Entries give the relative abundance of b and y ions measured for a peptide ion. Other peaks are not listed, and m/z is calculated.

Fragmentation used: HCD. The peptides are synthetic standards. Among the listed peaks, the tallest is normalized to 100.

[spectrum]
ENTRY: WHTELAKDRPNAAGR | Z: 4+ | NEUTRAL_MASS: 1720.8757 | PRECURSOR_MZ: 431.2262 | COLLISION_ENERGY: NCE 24
# Mass  norm. int. [%]  label
324.146  12  b2+
390.223  18  y11+++
428.723  18  y8++
466.920  53  y13+++
492.770  18  y9++
512.606  100  y14+++
528.289  18  y10++

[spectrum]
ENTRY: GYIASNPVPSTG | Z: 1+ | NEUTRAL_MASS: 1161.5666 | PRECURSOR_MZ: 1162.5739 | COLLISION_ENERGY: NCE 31
# Mass  norm. int. [%]  label
334.176  24  b3+
361.172  100  y4+
405.213  11  b4+
557.293  24  y6+
606.288  10  b6+
703.341  8  b7+
802.409  14  b8+

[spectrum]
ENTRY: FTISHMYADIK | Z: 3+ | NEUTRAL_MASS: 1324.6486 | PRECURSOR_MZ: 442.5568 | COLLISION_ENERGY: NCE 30
# Mass  norm. int. [%]  label
147.113  45  y1+
249.123  16  b2+
260.197  100  y2+
375.224  5  y3+
439.215  30  y7++
446.261  8  y4+
482.731  39  y8++
539.273  18  y9++
586.298  2  b5+
589.797  23  y10++
609.324  20  y5+
717.339  2  b6+
740.365  29  y6+
877.424  9  y7+
964.456  24  y8+
1066.466  2  b9+